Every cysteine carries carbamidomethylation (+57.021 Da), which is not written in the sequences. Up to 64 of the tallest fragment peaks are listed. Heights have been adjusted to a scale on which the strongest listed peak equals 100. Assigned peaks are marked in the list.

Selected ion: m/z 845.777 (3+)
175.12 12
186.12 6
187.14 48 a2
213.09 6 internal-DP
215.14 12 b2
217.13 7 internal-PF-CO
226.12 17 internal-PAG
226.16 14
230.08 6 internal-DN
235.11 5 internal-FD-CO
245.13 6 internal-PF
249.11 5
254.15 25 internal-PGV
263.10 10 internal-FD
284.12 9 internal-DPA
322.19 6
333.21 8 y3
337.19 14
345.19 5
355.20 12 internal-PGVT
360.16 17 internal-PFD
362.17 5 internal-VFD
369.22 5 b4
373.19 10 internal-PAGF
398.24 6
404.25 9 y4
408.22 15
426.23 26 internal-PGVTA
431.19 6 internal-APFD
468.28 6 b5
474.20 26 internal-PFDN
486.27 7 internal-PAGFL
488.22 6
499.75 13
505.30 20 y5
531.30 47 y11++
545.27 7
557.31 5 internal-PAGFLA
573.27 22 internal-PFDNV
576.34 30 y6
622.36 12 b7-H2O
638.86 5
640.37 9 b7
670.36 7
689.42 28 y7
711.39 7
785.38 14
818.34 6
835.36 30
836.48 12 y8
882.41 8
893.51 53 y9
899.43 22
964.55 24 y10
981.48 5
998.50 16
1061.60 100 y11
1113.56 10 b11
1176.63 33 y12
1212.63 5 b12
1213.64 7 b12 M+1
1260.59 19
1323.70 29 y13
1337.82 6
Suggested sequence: TLPGVTAPFDNVFDPAGFLATASVK [secure, 99%]
PTMs: none
Molecular formula: C118H179N27O35
Intensity explained: 74%
Neutral mass: 2534.309 Da
Order not fixed by the main ion series: T1-L2, P3-G4, T6-A7, P8-N11, S23-K25

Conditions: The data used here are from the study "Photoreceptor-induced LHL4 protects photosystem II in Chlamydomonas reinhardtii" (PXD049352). The sample material stems from Chlamydomonas reinhardtii. Proteins were proteolysed with trypsin. Measurements were performed with Orbitrap Exploris 480 as the instrument.